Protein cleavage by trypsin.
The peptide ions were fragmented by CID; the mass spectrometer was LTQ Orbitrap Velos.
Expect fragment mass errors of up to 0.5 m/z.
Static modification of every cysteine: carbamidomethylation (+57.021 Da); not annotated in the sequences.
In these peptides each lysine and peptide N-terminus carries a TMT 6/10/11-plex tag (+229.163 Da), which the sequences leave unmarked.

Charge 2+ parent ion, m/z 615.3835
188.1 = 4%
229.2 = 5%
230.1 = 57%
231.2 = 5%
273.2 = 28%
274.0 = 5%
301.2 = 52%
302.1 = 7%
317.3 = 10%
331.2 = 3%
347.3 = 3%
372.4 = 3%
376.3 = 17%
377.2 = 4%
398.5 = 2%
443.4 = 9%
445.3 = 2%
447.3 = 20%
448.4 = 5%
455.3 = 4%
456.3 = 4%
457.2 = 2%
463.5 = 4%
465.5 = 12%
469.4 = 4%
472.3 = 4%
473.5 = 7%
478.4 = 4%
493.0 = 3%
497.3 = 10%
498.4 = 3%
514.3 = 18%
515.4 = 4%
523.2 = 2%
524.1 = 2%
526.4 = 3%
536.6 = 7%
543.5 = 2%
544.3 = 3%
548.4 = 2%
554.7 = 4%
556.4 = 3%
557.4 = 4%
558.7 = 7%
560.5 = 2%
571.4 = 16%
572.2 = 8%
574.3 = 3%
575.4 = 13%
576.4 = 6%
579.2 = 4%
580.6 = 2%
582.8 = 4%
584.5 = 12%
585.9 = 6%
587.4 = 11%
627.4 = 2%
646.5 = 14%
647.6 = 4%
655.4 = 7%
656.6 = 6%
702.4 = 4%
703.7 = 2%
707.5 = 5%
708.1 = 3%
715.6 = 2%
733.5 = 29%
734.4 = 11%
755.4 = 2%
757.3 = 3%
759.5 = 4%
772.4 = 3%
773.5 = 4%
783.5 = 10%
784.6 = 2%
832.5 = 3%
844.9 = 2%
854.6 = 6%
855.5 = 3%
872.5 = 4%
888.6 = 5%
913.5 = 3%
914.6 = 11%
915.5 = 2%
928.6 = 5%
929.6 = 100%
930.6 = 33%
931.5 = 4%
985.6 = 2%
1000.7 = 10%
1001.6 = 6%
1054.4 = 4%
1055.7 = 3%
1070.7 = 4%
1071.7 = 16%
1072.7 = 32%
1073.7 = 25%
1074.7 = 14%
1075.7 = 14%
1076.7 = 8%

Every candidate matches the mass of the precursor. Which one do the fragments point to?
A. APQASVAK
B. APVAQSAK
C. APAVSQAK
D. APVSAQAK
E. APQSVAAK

Option D. Matched ions (b and y): 11 for A, 11 for B, 12 for C, 15 for D and 10 for E.

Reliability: 0.99
Explained peaks: a1 at 273.2, b1 at 301.2, y1 at 376.3, y1 13C at 377.2, y2 at 447.3, y2 13C at 448.4, y7^2 at 465.5, a3 at 469.4, b3 at 497.3, b3 13C at 498.4, y3-H2O at 557.4, y3 at 575.4, y3 13C at 576.4, b4 at 584.5, y4 at 646.5, y4 13C at 647.6, b5 at 655.4, y5 at 733.5, y5 13C at 734.4, b6 at 783.5, b6 13C at 784.6, y6 at 832.5, b7 at 854.6, b7 13C at 855.5, y7 at 929.6, y7 13C at 930.6